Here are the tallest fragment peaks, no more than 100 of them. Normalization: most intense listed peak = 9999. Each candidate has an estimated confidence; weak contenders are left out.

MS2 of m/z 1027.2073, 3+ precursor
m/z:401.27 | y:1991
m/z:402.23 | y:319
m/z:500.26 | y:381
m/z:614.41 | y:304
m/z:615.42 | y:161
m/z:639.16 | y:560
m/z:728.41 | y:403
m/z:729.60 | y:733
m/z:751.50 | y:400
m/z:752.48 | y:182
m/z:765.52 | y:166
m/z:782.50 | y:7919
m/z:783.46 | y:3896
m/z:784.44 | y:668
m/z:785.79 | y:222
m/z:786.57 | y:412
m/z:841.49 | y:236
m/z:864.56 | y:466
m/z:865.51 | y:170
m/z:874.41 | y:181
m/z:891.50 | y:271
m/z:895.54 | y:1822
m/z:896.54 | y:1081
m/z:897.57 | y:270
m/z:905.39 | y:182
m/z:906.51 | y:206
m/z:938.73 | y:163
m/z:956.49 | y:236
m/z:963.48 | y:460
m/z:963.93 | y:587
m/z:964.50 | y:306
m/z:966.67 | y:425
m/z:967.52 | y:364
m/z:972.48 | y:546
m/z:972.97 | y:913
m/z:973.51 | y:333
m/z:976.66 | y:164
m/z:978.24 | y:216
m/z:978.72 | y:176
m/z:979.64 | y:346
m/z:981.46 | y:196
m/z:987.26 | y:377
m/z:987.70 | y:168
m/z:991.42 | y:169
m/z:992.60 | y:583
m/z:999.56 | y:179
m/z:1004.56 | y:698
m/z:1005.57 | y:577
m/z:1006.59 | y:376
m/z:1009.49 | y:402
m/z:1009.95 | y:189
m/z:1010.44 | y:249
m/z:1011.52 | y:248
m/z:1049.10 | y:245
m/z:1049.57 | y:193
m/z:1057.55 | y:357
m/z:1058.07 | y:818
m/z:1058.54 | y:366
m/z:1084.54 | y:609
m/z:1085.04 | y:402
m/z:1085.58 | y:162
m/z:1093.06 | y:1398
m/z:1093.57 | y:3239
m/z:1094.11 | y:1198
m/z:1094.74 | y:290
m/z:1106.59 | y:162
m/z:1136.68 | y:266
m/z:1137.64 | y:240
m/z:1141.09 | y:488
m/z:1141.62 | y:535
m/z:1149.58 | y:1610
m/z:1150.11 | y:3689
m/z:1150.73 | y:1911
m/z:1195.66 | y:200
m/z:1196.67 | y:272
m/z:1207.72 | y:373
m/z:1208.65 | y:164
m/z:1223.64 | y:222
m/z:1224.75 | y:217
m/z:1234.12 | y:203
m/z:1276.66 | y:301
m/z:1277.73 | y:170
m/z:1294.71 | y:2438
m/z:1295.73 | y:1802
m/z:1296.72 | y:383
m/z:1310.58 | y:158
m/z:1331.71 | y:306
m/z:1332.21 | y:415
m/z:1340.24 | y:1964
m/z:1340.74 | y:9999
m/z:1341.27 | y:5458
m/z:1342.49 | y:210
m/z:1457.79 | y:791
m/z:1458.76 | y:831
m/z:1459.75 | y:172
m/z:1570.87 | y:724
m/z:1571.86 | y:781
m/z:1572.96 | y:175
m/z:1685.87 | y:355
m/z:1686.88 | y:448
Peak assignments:
y3	401.27
y4	500.26
y5	614.41
y7	782.50
y8	895.54
y9	966.67
y11	1136.68
y12	1223.64
b4	751.50
b5	864.56
b6	979.64
b8	1195.66
b9	1294.71
b10	1457.79
b11	1570.87
b12	1685.87
b15^2	972.97
b17^2	1057.55
b18^2	1093.06
b19^2	1149.58
b23^2	1340.24
b9-18	1276.66
y3 iso1	402.23
y5 iso1	615.42
b4 iso1	752.48
y7 iso1	783.46
b5 iso1	865.51
y8 iso1	896.54
y11 iso1	1137.64
b9-18 iso1	1277.73
b9 iso1	1295.73
b10 iso1	1458.76
b11 iso1	1571.86
b12 iso1	1686.88
Peptide: (+304.21)-AEFVLDDTVYLDGNSLGALPANVPER
Probability: 0.90
Close rivals: n/a
Formula: C131[13C]7H216N32[15N]2O45
Calculated monoisotopic mass: 3078.5834 Da
Mass error: +5.4 ppm
Intensity explained: 44%
Cleavages seen: 16 of 25
Source protein: Kynureninase (kynU, A0A291QCQ2)
Organism: Streptomyces formicae
Neutral mass: 3078.600 Da
Stretches of unproven order: A1-V4, D7-T8, G13-N14, L16-G17, P20-A21, P24-R26

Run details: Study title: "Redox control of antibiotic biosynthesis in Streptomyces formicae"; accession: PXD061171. Sample from Streptomyces formicae. Recorded for this sample: material: whole-cell biomass; medium: SFM agar; time: 5 days growth. The digestion used trypsin. Setup: Orbitrap Eclipse, CID. Expect fragment mass errors of up to 0.5 m/z.